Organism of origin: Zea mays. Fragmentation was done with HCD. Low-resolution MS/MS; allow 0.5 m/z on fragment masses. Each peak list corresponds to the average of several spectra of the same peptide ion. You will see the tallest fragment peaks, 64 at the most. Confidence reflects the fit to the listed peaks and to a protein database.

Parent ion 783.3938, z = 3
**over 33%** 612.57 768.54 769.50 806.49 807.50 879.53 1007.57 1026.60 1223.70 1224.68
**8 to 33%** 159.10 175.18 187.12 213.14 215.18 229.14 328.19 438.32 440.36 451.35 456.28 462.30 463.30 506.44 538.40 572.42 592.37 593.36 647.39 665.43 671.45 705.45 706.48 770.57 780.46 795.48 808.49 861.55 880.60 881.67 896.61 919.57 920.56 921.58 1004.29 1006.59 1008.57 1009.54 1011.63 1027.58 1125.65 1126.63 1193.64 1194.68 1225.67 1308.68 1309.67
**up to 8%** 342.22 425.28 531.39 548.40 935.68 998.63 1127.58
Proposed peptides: {"GGNIHSVDVFVPDDKPVFYSR": "confident, 99%"}
PTMs: none
Calculated mass: 2347.1597 Da
Stretches of unproven order: G1-N3, S6-V7, Y19-S20
Interpreted peaks:
- 175.18: y1
- 229.14: b3
- 342.22: b4
- 425.28: y3
- 440.36: b9 2+
- 451.35: a5
- 462.30: b5-NH3
- 506.44: y8 2+
- 538.40: a6
- 548.40: b6-H2O
- 572.42: y4
- 612.57: y10 2+
- 647.39: b7-H2O
- 665.43: b7
- 671.45: y5
- 768.54: y6
- 769.50: y6 13C
- 780.46: b8
- 861.55: b9-H2O
- 879.53: b9
- 880.60: b9 13C
- 896.61: y7
- 935.68: y16 2+
- 998.63: a10
- 1004.29: y17 2+
- 1011.63: y8
- 1026.60: b10
- 1027.58: b10 13C
- 1125.65: b11
- 1126.63: y9
- 1127.58: y9 13C
- 1223.70: y10
- 1224.68: y10 13C